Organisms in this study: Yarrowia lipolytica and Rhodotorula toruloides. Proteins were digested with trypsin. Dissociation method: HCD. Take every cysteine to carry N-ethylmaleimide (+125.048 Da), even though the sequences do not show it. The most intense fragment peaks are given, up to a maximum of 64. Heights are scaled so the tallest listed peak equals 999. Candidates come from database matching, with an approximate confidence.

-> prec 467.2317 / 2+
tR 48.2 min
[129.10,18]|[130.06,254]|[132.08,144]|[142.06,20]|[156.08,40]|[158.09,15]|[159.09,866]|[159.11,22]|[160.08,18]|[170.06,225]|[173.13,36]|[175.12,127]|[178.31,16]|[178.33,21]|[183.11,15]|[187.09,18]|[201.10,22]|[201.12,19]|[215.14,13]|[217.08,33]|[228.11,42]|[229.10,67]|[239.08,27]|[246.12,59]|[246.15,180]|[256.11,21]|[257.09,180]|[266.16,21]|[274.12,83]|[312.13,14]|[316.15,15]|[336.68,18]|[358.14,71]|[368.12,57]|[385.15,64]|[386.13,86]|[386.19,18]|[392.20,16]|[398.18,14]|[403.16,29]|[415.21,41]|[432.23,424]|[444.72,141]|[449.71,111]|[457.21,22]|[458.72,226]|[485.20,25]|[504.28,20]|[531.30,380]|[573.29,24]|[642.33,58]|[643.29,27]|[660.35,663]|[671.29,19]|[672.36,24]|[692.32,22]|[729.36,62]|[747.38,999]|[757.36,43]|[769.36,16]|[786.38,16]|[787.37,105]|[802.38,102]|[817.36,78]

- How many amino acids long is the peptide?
  Peptide length = 7 residues.

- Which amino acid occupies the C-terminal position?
  Arginine (R).

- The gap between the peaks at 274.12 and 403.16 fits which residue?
  The gap equals 129.04 and corresponds to glutamate (E), which has a residue mass of 129.04.

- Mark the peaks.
  y1-NH3	158.09
immonium W	159.09
y1	175.12
internal SE	217.08
a2	246.12
y2	246.15
b2-H2O	256.11
y4(2+)	266.16
b2	274.12
internal SEV	316.15
b3-H2O	385.15
b3	403.16
y3-NH3	415.21
y3	432.23
prec-NH3(2+)	458.72
y4	531.30
y5-H2O	642.33
y5	660.35
y6-H2O	729.36
y6	747.38

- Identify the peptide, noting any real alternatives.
  - WSEVWAR (confidence 0.99)